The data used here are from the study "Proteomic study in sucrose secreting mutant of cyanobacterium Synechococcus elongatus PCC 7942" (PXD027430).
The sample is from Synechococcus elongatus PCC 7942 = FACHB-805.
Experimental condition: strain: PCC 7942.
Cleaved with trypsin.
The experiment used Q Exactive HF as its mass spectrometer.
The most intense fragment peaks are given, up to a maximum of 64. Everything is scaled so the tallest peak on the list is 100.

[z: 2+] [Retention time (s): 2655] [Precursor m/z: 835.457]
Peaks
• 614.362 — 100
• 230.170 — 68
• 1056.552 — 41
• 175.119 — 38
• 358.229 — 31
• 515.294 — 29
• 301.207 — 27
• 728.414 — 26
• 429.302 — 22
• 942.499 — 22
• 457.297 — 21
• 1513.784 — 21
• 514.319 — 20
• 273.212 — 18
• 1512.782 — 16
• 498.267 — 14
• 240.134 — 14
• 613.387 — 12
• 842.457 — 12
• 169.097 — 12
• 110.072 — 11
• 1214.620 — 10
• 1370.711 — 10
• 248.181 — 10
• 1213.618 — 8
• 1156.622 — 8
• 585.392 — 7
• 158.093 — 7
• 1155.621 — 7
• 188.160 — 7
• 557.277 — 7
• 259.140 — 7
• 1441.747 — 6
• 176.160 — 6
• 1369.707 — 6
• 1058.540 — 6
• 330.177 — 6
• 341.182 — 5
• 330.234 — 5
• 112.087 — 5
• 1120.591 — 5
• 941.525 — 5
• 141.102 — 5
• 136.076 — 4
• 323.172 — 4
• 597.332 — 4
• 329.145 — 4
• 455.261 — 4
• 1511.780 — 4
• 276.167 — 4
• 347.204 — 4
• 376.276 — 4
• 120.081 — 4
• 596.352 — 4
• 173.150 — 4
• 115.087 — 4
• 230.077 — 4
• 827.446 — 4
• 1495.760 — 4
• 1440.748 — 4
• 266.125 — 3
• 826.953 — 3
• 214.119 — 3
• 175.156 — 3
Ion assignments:
112.087	immonium R-NH3
141.102	PA-CO internal
158.093	y1-NH3
169.097	PA internal
175.119	y1
214.119	NV internal
230.077	DN internal
230.170	tag ion
240.134	PAA internal
259.140	y2-NH3
273.212	a1
276.167	y2
301.207	b1
329.145	VDN internal
330.177	y3-NH3
330.234	a2
341.182	PAAT internal
347.204	y3
358.229	b2
429.302	a3
457.297	b3
498.267	y5-NH3
514.319	b4
515.294	y5
585.392	a5
596.352	y6-H2O
597.332	y6-NH3
613.387	b5
614.362	y6
728.414	b6
842.457	b7
941.525	b8
942.499	y9
1056.552	b9
1155.621	b10
1156.622	b10 isotope
1213.618	y12
1214.620	y12 isotope
1369.707	y14
1370.711	y14 isotope
Matches: {"[+229.1629]-AGVGVDNVDVPAATR": 0.99}
Modified residues: a TMT 6/10/11-plex tag on the N-terminus | Calculated mass: 1668.8998 Da | Share of listed intensity explained: 81% | Cleavages seen: 13 of 14 | From protein: D-3-phosphoglycerate dehydrogenase (Synpcc7942_1501, Q31N38) | Position in protein: 87-101 | Taxon: Synechococcus elongatus